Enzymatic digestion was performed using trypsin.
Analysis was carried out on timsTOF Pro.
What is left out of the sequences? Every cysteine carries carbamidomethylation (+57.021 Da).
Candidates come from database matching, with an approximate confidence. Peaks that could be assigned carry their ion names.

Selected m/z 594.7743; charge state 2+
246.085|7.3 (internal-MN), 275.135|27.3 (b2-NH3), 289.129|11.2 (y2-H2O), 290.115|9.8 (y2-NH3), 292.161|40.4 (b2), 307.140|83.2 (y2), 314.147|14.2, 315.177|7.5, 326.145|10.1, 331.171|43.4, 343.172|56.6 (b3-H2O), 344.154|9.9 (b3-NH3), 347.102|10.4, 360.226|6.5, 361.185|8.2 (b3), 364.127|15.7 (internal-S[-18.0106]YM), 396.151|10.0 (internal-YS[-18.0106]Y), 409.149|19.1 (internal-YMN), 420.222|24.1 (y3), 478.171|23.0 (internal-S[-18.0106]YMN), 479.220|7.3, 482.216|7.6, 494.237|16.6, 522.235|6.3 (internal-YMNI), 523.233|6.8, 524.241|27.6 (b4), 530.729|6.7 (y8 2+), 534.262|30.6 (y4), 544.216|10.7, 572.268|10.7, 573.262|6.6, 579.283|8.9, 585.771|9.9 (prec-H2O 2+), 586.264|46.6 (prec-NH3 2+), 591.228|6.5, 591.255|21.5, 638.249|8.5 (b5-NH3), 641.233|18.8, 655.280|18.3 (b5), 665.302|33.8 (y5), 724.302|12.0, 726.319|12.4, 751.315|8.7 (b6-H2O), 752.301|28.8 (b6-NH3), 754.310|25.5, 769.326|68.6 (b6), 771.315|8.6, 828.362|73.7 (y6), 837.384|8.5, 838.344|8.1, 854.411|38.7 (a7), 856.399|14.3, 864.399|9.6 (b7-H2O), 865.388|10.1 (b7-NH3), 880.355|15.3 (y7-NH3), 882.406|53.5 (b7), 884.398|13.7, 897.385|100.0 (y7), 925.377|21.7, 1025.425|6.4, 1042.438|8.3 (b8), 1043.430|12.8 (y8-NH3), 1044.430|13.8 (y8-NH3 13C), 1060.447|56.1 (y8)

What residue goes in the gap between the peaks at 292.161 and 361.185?
The two peaks differ by 69.024; this matches serine (S) with dehydration, residue mass 69.021.

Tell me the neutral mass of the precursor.
That works out to 1187.534 Da: (m/z − 1.00728) × 2.

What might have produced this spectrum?
KYS[-18.0106]YMNICK [90%]

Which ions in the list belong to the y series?
y2, y3, y4, y5, y6, y7 and y8.

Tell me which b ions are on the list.
b2, b3, b4, b5, b6, b7 and b8.

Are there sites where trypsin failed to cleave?
The number of missed sites is 1: after K1.